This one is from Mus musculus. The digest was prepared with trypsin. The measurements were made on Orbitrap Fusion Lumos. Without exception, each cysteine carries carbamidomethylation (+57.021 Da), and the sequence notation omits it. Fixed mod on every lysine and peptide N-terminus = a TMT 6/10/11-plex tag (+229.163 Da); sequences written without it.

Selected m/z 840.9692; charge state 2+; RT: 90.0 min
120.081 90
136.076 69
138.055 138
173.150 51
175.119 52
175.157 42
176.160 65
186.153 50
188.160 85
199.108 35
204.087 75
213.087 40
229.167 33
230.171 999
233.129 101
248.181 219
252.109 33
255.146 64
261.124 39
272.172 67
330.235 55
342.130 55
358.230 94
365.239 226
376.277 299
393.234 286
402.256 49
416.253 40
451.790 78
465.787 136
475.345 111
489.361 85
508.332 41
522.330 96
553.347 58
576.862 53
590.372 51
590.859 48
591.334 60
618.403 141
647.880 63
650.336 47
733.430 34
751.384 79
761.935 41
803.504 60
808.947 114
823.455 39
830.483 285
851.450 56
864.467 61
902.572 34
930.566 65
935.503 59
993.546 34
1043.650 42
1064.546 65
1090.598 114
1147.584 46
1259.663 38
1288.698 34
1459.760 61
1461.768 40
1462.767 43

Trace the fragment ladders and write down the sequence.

Since the precursor at m/z 840.9692 has charge 2+, its neutral mass is 1679.924 Da.

y ions in order from the C-terminus, measured from water plus a proton (19.018):
y1 376.277: +357.259 = K(+229.16)
y2 489.361: +113.084 = L/I
y3 618.403: +129.042 = E
y4 733.430: +115.027 = D
y5 830.483: +97.053 = P
y6 993.546: +163.063 = Y
y7 1090.598: +97.052 = P
y9 1288.698: +198.100 = a mass that would fit P + T
The whole peptide (MH+) lies 392.23 above the last y ion, matching Y with the terminal +229.16

b series | from N-terminus | start H+ (1.007):
b1 393.234: +392.227 = Y with the terminal +229.16
b3 591.334: +198.100 = a mass that would fit P + T
b5 851.450: +260.116 = a mass that would fit L/I + M(+15.99), or P + Y

That gives Y[198.100]PYPDELK; these steps do not settle the rest. I and L are not distinguished.

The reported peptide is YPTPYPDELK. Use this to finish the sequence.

Gap 198.100 -> PT (198.100)
Whole peptide: calculated 1679.918 Da, measured 1679.924.

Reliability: 99%
Identified fragments: y1 = 376.277 | y2 = 489.361 | y3 = 618.403 | y4 = 733.430 | y5 = 830.483 | y6 = 993.546 | y7 = 1090.598 | y9 = 1288.698 | b1 = 393.234 | b3 = 591.334 | b5 = 851.450 | a1 = 365.239 | a5 = 823.455 | internal-PDE = 342.130 | imm Y = 136.076 | cleaved tag = 230.171
Likely interfering peptide: QYETLAEM(ox)VVPR (2+), giving y1 = 175.119 | y2 = 272.172 | b3 = 650.336 | b4 = 751.384 | b5 = 864.467 | b6 = 935.503 | b7 = 1064.546